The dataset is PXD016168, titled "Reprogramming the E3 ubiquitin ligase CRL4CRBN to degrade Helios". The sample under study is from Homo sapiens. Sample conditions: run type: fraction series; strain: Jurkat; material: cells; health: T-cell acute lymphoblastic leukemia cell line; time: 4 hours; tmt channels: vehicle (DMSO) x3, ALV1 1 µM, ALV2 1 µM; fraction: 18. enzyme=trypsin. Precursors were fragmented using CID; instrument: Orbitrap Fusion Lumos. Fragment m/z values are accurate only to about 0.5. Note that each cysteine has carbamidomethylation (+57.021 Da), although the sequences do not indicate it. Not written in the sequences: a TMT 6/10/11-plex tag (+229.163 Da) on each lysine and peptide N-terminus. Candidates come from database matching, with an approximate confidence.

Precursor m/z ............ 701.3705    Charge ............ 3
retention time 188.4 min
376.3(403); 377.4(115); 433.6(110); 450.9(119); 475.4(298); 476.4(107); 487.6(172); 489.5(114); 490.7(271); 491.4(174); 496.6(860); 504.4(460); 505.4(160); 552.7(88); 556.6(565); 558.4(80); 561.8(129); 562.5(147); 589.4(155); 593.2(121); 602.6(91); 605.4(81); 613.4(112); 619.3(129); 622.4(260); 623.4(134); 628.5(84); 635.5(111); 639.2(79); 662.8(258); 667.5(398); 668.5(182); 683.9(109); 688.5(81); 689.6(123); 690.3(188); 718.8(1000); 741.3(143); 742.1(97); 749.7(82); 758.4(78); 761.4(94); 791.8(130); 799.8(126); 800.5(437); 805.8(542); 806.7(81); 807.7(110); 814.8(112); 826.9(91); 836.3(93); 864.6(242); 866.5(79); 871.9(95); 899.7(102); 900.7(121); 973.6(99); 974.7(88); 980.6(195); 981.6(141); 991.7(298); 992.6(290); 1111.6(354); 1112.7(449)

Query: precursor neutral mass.
With 1.00728 as the proton mass, (m/z − 1.00728) × 3 = 2101.090 Da.

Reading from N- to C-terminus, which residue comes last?
Lysine [K].

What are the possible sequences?
FMNPFNMPNLYQK
Certainty: 99%

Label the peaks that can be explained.
376.3 → y1
496.6 → y6^2
504.4 → y2
505.4 → y2 iso1
556.6 → b7^2
622.4 → b3
623.4 → b3 iso1
667.5 → y3
668.5 → y3 iso1
718.8 → b10^2
741.3 → y10^2
866.5 → b5
980.6 → b6
981.6 → b6 iso1
991.7 → y6
1111.6 → b7

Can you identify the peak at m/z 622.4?
m/z 622.4 = b3; the first 3 residues (FMN), charge 1+.